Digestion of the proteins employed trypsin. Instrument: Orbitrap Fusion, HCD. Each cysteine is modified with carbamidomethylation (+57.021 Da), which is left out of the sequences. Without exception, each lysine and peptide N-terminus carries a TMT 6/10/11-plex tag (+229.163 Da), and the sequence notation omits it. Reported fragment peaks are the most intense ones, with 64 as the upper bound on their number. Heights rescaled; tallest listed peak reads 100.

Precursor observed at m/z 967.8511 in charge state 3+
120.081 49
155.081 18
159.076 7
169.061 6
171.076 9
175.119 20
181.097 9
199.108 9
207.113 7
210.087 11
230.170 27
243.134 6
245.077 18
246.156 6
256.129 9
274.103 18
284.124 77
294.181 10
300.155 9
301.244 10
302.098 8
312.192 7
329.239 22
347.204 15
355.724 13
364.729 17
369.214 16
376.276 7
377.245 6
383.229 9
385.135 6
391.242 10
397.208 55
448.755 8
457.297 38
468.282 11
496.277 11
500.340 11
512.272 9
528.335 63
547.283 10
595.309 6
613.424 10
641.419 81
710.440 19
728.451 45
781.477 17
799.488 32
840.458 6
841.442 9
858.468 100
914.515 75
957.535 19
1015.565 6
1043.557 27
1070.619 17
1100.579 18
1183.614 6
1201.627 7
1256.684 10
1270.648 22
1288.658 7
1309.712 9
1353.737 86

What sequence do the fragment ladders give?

Neutral mass 2900.531 Da (precursor m/z 967.8511, 3+).

Beginning at water plus a proton (19.018), read the y ions from the C-terminus:
y1 175.119: +156.101 = R
y2 246.156: +71.037 = A
y3 347.204: +101.048 = T
y5 547.283: +200.079 = a gap consistent with A + E
y 858.468: +311.185 = a gap of unknown composition
y 957.535: +99.067 = V
y 1070.619: +113.084 = L/I
y 1256.684: +186.065 = a gap consistent with W, or A + D, or E + G
y 1353.737: +97.053 = P
Subtract the last y ion from the whole peptide (MH+): 1547.80 = a gap of unknown composition

Series: b; read from: N-terminus; start: a proton (1.007):
b1 329.239: +328.232 = V with the terminal +229.16
b2 457.297: +128.058 = Q
b3 528.335: +71.038 = A
b4 641.419: +113.084 = L/I
b5 728.451: +87.032 = S
b6 799.488: +71.037 = A
b7 914.515: +115.027 = D
b8 1043.557: +129.042 = E
b9 1100.579: +57.022 = G
b10 1201.627: +101.048 = T
b11 1288.658: +87.031 = S

From b 1288.658, y 1353.737 and the neutral mass: 260.15 = a gap consistent with F + L/I

Reading, N- to C-terminus: VQALSADEGTS[260.15 Da]P[186.065 Da]LV[311.185 Da][200.079 Da]TAR (unresolved stretches are given as masses). L is written for L/I.

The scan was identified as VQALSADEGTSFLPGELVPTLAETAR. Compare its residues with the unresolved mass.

- FL: calculated 260.152, observed 260.15
- GE: calculated 186.064, observed 186.065
- PTL: calculated 311.185, observed 311.185
- AE: calculated 200.080, observed 200.079
The whole peptide comes to 2900.533 Da, against 2900.531 measured.

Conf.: 99%
Annotation:
imm. F: 120.081
int PG: 155.081
int SA: 159.076
y1: 175.119
int PT-H2O: 181.097
int PT: 199.108
whole tag: 230.170
int EL: 243.134
int DE: 245.077
y2: 246.156
int SAD: 274.103
int PGE: 284.124
int PTL-H2O: 294.181
int GEL: 300.155
a1: 301.244
int DEG: 302.098
int PTL: 312.192
b1: 329.239
y3: 347.204
int PTLA: 383.229
int LPGE: 397.208
b2: 457.297
int PGELV: 496.277
a3: 500.340
int PTLAE: 512.272
b3: 528.335
y5: 547.283
a4: 613.424
b4: 641.419
b5-H2O: 710.440
b5: 728.451
b6-H2O: 781.477
b6: 799.488
y8-H2O: 840.458
y8-NH3: 841.442
y8: 858.468
b7: 914.515
y9: 957.535
a8: 1015.565
b8: 1043.557
y10: 1070.619
b9: 1100.579
b10-H2O: 1183.614
b10: 1201.627
y12: 1256.684
b11-H2O: 1270.648
b11: 1288.658
y13: 1353.737